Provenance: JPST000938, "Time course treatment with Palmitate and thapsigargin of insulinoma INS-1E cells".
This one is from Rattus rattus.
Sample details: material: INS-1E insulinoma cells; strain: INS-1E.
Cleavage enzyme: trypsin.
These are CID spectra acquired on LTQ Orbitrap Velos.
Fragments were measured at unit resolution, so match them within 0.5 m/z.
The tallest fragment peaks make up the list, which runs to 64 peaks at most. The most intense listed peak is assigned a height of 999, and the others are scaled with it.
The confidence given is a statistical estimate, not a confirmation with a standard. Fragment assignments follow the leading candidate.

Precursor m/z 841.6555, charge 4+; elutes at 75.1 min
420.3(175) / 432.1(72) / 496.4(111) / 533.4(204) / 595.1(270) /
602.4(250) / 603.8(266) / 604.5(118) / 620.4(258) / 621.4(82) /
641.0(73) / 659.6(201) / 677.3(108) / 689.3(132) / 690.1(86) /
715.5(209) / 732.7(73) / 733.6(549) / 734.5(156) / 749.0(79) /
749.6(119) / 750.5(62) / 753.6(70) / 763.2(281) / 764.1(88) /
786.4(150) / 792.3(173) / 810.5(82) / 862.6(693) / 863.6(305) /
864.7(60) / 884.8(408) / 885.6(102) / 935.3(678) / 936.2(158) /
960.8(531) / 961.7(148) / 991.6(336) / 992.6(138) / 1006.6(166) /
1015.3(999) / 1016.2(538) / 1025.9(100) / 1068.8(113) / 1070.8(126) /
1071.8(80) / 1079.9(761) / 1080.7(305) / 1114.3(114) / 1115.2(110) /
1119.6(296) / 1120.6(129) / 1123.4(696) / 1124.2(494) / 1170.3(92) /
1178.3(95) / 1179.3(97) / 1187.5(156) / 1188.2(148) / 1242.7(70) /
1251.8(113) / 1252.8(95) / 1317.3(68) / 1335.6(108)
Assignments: 420.3 -> b1+, 533.4 -> b2+, 602.4 -> b3-H2O+, 620.4 -> b3+, 621.4 -> b3+ 13C, 677.3 -> y16+++, 715.5 -> b4-H2O+, 733.6 -> b4+, 734.5 -> b4+ 13C, 763.2 -> y12++, 862.6 -> b5+, 863.6 -> b5+ 13C, 884.8 -> y14++, 935.3 -> y15++, 991.6 -> b6+, 992.6 -> b6+ 13C, 1015.3 -> y16++, 1079.9 -> y17++, 1119.6 -> b7+, 1120.6 -> b7+ 13C, 1123.4 -> y18++, 1187.5 -> y19++ or b17-H2O++, 1242.7 -> y20-H2O++, 1251.8 -> y20++, 1335.6 -> b9+
Suggested sequence: [+304.2054]-DLSIEEQSEC[+57.0215]TQDFYQNVAERLQTR
ID confidence: confident, 99%
Precursor error: -1.9 ppm; Matched intensity: 58%; Backbone bonds with an ion: 12 of 24; Protein match: RAB guanine nucleotide exchange factor 1 (Rabgef1, A0A8I6ABA8); Residues: 196-220; Residues whose order the peaks leave open: Q12-D13, F14-R25